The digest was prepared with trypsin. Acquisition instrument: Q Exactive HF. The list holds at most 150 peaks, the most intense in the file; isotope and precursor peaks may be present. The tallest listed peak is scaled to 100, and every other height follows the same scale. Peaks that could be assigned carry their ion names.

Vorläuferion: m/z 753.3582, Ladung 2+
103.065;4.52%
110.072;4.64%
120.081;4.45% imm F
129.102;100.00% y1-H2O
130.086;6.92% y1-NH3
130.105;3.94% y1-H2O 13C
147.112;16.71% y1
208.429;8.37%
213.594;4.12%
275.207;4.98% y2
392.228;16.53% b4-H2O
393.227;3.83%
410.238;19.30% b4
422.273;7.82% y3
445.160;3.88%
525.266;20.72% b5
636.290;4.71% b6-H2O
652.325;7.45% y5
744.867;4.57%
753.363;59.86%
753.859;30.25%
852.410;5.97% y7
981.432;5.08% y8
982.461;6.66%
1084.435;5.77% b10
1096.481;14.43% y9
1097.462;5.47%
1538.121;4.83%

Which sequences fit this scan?
[-17.0265]-QGKLDEAEDDFKK
Conf.: 0.99
Alternatives: none

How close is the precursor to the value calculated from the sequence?
The calculated m/z is 753.3596, so the error is -1.8 ppm.

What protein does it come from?
DnaJ homolog subfamily C member 3 (DNAJC3, Q13217), residues 118 to 130.